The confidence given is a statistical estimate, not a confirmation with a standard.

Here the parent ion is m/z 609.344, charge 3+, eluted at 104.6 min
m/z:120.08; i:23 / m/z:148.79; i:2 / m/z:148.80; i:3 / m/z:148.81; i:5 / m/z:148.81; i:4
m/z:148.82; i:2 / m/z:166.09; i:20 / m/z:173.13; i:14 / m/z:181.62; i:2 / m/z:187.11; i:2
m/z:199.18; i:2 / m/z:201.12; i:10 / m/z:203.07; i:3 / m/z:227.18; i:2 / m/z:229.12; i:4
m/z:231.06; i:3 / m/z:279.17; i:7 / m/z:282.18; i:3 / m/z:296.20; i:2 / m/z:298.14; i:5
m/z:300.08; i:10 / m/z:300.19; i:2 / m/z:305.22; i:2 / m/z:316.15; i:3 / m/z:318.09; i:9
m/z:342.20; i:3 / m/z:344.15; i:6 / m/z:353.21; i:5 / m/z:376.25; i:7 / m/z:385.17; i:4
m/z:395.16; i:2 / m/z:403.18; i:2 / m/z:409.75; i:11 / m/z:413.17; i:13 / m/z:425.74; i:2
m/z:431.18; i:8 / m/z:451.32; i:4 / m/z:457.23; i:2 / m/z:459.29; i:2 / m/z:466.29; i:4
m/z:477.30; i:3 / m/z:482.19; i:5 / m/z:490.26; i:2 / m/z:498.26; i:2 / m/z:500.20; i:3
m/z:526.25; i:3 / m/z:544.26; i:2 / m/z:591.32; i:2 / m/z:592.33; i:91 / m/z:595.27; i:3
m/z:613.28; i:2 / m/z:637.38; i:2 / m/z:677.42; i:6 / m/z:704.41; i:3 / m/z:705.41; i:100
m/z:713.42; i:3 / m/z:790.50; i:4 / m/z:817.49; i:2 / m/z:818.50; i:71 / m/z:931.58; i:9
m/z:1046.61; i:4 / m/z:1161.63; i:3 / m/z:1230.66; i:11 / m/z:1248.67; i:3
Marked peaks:
| m/z | ion |
|---|---|
| 120.08 | Imm-F |
| 166.09 | y1 |
| 173.13 | int. SL-CO |
| 187.11 | int. VS |
| 199.18 | int. LL-CO |
| 201.12 | int. SL |
| 203.07 | int. DS |
| 227.18 | int. LL |
| 229.12 | int. DL |
| 231.06 | int. DD |
| 279.17 | y2 |
| 282.18 | int. SLV-H2O |
| 298.14 | int. DSL-H2O |
| 300.08 | int. DDS-H2O |
| 300.19 | int. SLV |
| 305.22 | whole tag |
| 316.15 | int. DSL |
| 318.09 | int. DDS |
| 342.20 | int. DLL |
| 344.15 | int. LDD |
| 376.25 | b1 |
| 431.18 | int. LDDS |
| 457.23 | int. LLDD |
| 459.29 | b2-H2O |
| 477.30 | b2 |
| 592.33 | b3 |
| 677.42 | a4 |
| 705.41 | b4 |
| 790.50 | a5 |
| 818.50 | b5 |
| 931.58 | b6 |
| 1046.61 | b7 |
| 1161.63 | b8 |
| 1230.66 | b9-H2O |
| 1248.67 | b9 |
Possible peptides:
#1 (+304.21)-ATDLLLDDSLVSLF (prob. 0.99)
Formula: C77[13C]7H137N15[15N]2O27
Calculated mass: 1825.0045 Da
Cleavages seen: 11 of 13
Protein: Peroxiredoxin-5, mitochondrial (Prdx5, P99029)
Specificity: one end was not made by the enzyme
Stretches of unproven order: L10-S12

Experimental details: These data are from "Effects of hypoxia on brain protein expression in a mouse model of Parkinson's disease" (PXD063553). The sample analysed here came from Mus musculus. Substantia nigra lysed in urea/SDS EPPS buffer, reduced, alkylated, SP3 cleanup, Lys-C/trypsin digestion, TMTpro labelling and pooling; Fe-NTA phosphopeptide enrichment, flow-through for total proteome with basic reversed-phase fractionation; Orbitrap Fusion Lumos/Eclipse LC-MS/MS. Recorded for this sample: strain: C57BL/6J; material: substantia nigra; extract: phosphopeptide enrichment (Fe-NTA); method: TMTpro multiplex, Orbitrap LC-MS/MS; mixed conditions: alpha-synuclein monomer or preformed fibril injection, normoxia (21% oxygen) or hypoxia (11% oxygen). Protein digestion was performed with trypsin. These are HCD spectra.